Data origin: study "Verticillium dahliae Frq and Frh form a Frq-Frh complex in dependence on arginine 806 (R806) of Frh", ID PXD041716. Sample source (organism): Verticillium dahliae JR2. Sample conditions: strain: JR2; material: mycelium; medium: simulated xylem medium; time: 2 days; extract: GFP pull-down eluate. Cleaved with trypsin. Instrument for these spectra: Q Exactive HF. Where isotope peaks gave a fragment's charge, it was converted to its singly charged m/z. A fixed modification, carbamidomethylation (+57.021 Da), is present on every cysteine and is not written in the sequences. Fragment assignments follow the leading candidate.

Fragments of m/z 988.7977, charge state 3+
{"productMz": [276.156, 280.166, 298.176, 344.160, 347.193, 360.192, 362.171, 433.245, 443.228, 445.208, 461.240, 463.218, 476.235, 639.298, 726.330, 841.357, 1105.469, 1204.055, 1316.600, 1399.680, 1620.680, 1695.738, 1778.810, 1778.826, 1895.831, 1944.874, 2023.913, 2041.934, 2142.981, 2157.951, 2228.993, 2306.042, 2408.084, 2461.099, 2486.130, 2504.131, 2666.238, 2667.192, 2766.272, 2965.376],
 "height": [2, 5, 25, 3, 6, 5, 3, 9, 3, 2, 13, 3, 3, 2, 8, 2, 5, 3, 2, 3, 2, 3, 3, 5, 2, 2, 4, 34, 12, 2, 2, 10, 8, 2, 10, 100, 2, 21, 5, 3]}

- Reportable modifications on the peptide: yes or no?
  None to report.

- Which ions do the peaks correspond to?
  276.156 y2
280.166 b3-H2O
298.176 b3
344.160 internal-YPT-H2O
347.193 y3
360.192 internal-PVY
362.171 internal-YPT
433.245 a4
443.228 b4-H2O
461.240 b4
463.218 internal-PTYT
476.235 y4
639.298 y5
726.330 y6
841.357 y7
1105.469 y9
1204.055 y21^2
1620.680 y14
1944.874 y17
2023.913 y18-H2O
2041.934 y18
2142.981 y19
2306.042 y20
2486.130 y22-H2O
2504.131 y22
2667.192 y23
2766.272 y24

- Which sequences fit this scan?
  TPVYPTYTPPARPTTTDTYDSYEAEK - 0.99

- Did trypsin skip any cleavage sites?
  There are none.

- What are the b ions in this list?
  b3 and b4.

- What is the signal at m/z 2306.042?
  m/z 2306.042 represents y20, namely the last 20 residues (YTPPARPTTTDTYDSYEAEK), charge 1+.